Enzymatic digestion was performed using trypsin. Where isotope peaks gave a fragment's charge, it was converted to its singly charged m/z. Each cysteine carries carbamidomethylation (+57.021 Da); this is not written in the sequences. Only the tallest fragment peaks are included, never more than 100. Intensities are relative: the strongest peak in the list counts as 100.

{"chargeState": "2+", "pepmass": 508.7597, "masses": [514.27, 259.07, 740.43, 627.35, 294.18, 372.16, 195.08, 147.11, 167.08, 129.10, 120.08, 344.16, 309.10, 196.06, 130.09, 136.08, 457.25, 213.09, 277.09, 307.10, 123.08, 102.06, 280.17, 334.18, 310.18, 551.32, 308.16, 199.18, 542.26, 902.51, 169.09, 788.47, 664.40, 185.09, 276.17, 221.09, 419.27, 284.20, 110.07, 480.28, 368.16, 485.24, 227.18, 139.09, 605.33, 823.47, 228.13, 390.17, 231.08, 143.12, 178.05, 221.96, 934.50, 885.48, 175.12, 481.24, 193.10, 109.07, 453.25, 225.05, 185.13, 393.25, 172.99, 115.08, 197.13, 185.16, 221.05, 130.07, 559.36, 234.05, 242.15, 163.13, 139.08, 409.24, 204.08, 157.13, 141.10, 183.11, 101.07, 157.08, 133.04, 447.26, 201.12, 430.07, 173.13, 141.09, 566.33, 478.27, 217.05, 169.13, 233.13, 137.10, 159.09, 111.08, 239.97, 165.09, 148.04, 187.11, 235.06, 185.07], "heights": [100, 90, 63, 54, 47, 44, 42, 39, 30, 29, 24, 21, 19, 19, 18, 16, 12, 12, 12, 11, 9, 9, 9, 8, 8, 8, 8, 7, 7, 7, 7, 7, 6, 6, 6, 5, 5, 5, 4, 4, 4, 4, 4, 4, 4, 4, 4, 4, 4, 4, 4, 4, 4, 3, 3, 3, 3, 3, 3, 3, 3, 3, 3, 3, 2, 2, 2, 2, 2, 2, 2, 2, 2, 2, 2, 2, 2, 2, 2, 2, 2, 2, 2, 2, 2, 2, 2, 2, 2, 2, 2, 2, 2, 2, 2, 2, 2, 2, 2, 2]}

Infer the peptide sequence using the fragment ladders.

The precursor ion at m/z 508.7597 carries charge 2+, so its neutral mass is 1015.505 Da.

Beginning at water plus a proton (19.018), read the y ions from the C-terminus:
y1 147.11: +128.09 = K
y2 294.18: +147.07 = F
y3 457.25: +163.07 = Y
y4 514.27: +57.02 = G
y5 627.35: +113.08 = L/I
y6 740.43: +113.08 = L/I
The whole peptide (MH+) lies 276.08 above the last y ion, matching a gap that could be E + M(+15.99)

b series, read from the N-terminus, beginning at a proton (1.007):
b2 277.09: +276.08 = a gap that could be E + M(+15.99)
b3 390.17: +113.08 = L/I

Combined: [276.08 Da]LLGYFK. These steps give only the mass of each gap. L = Leu or Ile.

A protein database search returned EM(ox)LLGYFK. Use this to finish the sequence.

276.08: EM(ox), 276.078 by calculation
Peptide mass: 1015.505 Da (calculated).

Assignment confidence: 99%
Labelled peaks: y1 at 147.11, y2 at 294.18, y3 at 457.25, y4 at 514.27, y5 at 627.35, y6 at 740.43, b2 at 277.09, b3 at 390.17, y1-H2O at 129.10, y1-NH3 at 130.09, y2-H2O at 276.17, y7-CH4SO at 823.47, b2-CH4SO at 213.09, b2-H2O at 259.07, b3-H2O at 372.16, b4-H2O at 485.24, b5-H2O at 542.26, a1 at 102.06, int GY-CO at 193.10, int LL-CO at 199.18, int GY at 221.09, int LL at 227.18, int LLG at 284.20, int LGY at 334.18, int GYF at 368.16, int LLGY at 447.26, int LGYF at 481.24, immonium F at 120.08, immonium Y at 136.08